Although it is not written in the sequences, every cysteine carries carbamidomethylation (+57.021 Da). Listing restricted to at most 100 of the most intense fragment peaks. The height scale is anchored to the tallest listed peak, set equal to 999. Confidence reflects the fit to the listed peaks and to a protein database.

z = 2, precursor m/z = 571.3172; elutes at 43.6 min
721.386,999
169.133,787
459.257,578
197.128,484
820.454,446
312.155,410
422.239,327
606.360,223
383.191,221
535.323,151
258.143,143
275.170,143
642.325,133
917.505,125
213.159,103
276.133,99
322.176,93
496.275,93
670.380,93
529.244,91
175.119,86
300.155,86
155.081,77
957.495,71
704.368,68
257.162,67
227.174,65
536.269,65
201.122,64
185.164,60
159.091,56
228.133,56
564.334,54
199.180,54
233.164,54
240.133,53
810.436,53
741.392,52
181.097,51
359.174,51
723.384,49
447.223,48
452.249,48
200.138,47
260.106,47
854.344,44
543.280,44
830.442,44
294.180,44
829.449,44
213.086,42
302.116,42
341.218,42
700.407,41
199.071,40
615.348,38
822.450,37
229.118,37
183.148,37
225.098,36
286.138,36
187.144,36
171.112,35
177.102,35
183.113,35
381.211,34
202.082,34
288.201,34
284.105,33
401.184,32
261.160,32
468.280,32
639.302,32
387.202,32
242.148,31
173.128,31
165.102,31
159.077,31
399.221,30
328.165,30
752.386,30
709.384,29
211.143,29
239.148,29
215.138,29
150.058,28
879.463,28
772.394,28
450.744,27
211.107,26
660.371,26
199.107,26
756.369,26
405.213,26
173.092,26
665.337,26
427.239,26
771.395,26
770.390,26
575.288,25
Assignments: 275.170 (y2+), 422.239 (y3+), 535.323 (y4+), 606.360 (y5+), 721.386 (y6+), 820.454 (y7+), 917.505 (y8+), 459.257 (y8++), 322.176 (b3+), 536.269 (b5+), 257.162 (y2-H2O+), 258.143 (y2-NH3+), 405.213 (y3-NH3+), 450.744 (y8-NH3++), 197.128 (a2+), 294.180 (a3+), 183.148 (internal IP-CO), 211.143 (internal IP), 233.164 (internal IF-CO), 261.160 (internal IF), 276.133 (internal FQ), 286.138 (internal VDA), 300.155 (internal DAI), 312.155 (internal PVD), 383.191 (internal PVDA), 399.221 (internal VDAI), 447.223 (internal DAIF), 496.275 (internal PVDAI)
Match: [-17.0265]-QIPVDAIFQK
Conf.: near certain, 99%
Other possibilities: none
Calculated monoisotopic mass: 1140.6179 Da
Precursor error: +1.7 ppm
Intensity explained: 57%
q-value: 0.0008
Neutral mass: 1140.620 Da
Residues whose order the peaks leave open: Q1-I2, Q9-K10

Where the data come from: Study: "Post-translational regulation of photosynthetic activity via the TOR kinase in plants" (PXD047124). Source organism: Nicotiana benthamiana. The sample: material: leaf; treatment: vehicle (DMSO). Digestion was done with trypsin. Acquisition details: instrument Q Exactive, fragmentation HCD.